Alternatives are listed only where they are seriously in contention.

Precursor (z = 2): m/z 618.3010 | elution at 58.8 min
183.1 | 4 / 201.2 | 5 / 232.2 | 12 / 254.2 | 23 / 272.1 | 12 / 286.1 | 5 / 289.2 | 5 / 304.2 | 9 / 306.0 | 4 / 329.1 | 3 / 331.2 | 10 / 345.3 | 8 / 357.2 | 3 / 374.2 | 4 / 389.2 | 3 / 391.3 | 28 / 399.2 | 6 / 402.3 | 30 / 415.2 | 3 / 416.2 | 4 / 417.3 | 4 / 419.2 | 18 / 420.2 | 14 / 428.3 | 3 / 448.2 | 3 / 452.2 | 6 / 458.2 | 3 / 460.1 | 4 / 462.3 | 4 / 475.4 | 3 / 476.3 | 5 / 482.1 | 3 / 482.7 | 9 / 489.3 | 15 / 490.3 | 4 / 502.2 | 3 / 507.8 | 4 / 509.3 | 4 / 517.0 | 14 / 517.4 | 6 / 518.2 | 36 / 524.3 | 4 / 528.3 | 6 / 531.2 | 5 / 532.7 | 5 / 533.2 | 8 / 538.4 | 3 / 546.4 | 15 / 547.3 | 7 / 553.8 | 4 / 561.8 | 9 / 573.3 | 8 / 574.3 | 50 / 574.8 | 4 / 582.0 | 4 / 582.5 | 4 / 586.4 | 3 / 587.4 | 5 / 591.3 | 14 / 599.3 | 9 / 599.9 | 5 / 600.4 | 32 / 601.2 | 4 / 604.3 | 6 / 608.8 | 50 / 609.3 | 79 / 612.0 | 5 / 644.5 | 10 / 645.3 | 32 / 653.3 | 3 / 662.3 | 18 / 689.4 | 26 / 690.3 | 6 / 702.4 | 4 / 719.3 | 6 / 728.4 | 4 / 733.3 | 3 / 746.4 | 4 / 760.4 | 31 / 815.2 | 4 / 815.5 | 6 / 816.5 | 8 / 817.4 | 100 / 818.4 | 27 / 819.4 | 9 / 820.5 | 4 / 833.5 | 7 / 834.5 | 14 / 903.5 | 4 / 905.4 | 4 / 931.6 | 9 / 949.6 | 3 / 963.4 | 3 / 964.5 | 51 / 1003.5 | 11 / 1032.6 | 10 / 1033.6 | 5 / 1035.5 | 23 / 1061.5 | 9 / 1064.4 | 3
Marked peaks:
y3	331.2
y4	402.3
y5	517.4
y6	574.3
y7	645.3
y8	760.4
y9	817.4
y10	964.5
y10^2+	482.7
y11	1035.5
y11^2+	518.2
y12^2+	561.8
b2	201.2
b3	272.1
b4	419.2
b5	476.3
b6	591.3
b7	662.3
b8	719.3
b9	834.5
b10	905.4
b12	1061.5
b2-H2O	183.1
b3-H2O	254.2
b5-H2O	458.2
b6-H2O	573.3
a4	391.3
a5	448.2
precursor-H2O^2+	609.3
y9 13C	818.4
Match: LSAFGDAGDAGVR, 99%
Elemental formula: C52H82N16O19
Bonds covered: 11 of 12
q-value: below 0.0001
Taxon: Prymnesium parvum
Residues whose order the peaks leave open: G11-V12

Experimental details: The analysed material came from Prymnesium parvum. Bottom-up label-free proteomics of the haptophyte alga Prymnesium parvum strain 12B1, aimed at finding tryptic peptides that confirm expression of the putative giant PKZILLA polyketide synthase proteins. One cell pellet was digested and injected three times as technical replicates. Experimental condition: strain: 12B1; material: lyophilized cell pellet; extract: tryptic peptides (urea/SDS lysate). Proteins were digested with trypsin. Run on Orbitrap Fusion, fragmented with CID. Low-resolution MS/MS; allow 0.5 m/z on fragment masses.